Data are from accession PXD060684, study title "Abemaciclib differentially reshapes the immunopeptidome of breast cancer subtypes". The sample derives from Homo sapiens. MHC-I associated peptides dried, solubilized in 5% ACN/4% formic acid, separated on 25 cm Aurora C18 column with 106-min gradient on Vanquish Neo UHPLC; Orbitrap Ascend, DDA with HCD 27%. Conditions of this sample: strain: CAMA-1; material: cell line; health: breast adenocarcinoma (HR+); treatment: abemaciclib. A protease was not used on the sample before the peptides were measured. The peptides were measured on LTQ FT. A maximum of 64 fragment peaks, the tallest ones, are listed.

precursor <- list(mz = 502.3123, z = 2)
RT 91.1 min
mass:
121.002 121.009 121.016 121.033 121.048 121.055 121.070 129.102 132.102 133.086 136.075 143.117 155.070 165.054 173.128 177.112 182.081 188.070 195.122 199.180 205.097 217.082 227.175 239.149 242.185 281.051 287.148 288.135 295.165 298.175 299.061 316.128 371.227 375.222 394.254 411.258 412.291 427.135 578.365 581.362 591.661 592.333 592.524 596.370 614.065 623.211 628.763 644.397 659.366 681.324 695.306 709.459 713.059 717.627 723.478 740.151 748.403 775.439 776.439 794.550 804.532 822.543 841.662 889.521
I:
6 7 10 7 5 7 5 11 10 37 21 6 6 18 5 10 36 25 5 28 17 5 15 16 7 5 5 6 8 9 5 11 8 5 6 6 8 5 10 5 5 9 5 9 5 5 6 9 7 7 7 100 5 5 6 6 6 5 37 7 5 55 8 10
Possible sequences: {"KLAVPSLIY": "high, 99%"}
PTMs: none; Molecular formula: C49H82N10O12; Precursor mass error: -1.3 ppm; Bond coverage: 5 of 8; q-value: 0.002; From protein: UDP-galactose translocator (SLC35A2, P78381); Residues: 114-122; Taxon: Homo sapiens; Precursor neutral mass: 1002.610 Da
Fragment ions: 136.075 is immonium Y, 182.081 is y1+, 242.185 is b2+, 295.165 is y2+, 298.175 is int. PSL, 411.258 is int. PSLI, 412.291 is b4+, 578.365 is b6-H2O+, 592.333 is y5+, 596.370 is b6+, 709.459 is b7+, 794.550 is a8+, 804.532 is b8-H2O+, 822.543 is b8+